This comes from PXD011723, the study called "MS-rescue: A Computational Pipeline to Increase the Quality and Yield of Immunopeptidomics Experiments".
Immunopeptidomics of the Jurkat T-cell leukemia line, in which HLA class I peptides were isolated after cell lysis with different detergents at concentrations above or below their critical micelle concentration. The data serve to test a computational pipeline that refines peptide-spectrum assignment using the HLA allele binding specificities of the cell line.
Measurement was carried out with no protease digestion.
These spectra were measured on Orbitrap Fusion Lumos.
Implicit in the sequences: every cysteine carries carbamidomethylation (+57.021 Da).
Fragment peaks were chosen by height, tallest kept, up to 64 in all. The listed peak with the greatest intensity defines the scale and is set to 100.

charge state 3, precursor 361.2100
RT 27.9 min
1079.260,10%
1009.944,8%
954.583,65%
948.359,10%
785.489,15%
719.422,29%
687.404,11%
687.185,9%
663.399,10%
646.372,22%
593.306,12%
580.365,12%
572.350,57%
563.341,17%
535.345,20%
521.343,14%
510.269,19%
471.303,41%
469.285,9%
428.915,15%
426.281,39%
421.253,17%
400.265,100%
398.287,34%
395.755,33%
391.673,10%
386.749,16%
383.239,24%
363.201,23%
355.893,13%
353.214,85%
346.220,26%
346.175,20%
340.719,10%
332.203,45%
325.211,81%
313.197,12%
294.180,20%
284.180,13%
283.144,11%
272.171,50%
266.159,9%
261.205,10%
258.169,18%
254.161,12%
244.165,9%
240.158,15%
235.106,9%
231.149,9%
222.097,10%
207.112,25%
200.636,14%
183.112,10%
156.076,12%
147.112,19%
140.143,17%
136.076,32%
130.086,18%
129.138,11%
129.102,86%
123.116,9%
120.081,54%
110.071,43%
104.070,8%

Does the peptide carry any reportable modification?
None.

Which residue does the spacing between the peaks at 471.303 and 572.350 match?
The spacing comes out at 101.047. That corresponds to threonine (T), residue mass 101.048.

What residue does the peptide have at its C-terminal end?
Lysine, symbol K.

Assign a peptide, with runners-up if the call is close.
1) KAYFTAPRK (confidence 99%)

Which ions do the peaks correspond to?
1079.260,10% [?]
1009.944,8% [?]
954.583,65% [?]
948.359,10% [?]
785.489,15% [?]
719.422,29% [y6]
687.404,11% [?]
687.185,9% [?]
663.399,10% [?]
646.372,22% [?]
593.306,12% [b5-18]
580.365,12% [?]
572.350,57% [y5]
563.341,17% [?]
535.345,20% [?]
521.343,14% [?]
510.269,19% [b4]
471.303,41% [y4]
469.285,9% [?]
428.915,15% [?]
426.281,39% [?]
421.253,17% [?]
400.265,100% [y3]
398.287,34% [?]
395.755,33% [?]
391.673,10% [?]
386.749,16% [?]
383.239,24% [y3-17]
363.201,23% [b3]
355.893,13% [?]
353.214,85% [?]
346.220,26% [?]
346.175,20% [b3-17]
340.719,10% [?]
332.203,45% [?]
325.211,81% [?]
313.197,12% [?]
294.180,20% [?]
284.180,13% [?]
283.144,11% [?]
272.171,50% [?]
266.159,9% [?]
261.205,10% [?]
258.169,18% [?]
254.161,12% [?]
244.165,9% [?]
240.158,15% [?]
235.106,9% [?]
231.149,9% [?]
222.097,10% [?]
207.112,25% [?]
200.636,14% [y3^2]
183.112,10% [b2-17]
156.076,12% [?]
147.112,19% [y1]
140.143,17% [?]
136.076,32% [immonium Y]
130.086,18% [y1-17]
129.138,11% [?]
129.102,86% [y1-18]
123.116,9% [?]
120.081,54% [immonium F]
110.071,43% [?]
104.070,8% [?]